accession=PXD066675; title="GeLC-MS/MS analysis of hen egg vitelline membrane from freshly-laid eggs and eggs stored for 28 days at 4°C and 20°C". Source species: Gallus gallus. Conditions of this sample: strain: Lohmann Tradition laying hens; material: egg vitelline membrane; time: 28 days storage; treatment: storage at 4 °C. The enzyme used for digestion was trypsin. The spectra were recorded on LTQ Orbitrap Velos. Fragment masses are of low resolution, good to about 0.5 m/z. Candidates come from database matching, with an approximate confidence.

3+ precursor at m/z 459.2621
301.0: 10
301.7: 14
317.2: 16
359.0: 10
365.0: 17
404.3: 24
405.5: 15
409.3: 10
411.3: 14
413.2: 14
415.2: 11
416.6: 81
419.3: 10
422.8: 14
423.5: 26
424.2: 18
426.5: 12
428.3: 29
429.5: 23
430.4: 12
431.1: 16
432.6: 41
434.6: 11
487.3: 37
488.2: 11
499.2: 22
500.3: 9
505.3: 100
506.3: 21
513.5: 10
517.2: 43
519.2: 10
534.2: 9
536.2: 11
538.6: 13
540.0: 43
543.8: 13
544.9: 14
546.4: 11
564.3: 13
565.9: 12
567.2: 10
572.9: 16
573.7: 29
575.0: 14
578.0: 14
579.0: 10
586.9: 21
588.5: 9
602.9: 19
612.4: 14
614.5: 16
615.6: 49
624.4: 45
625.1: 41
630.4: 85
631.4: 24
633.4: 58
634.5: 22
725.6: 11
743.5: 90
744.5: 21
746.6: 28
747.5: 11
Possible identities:
- ERC[Carbamidomethyl]AIIKTSLGK (confident, 99%)
Chemical formula: C58H106N18O18S
Calculated monoisotopic mass: 1374.7653 Da
Matched intensity: 48%
Protein: HEP21 secreted LY6/PLAUR domain containing, MHCB region (HEP21, E6N1V2)
Identified fragments: 317.2 y3, 404.3 y4, 416.6 y11+++, 499.2 b4-H2O, 500.3 b4-H2O isotope, 505.3 y5, 506.3 y5 isotope, 517.2 b4, 586.9 b10++, 615.6 b11++, 630.4 b5, 631.4 b5 isotope, 633.4 y6, 634.5 y6 isotope, 743.5 b6, 744.5 b6 isotope, 746.6 y7, 747.5 y7 isotope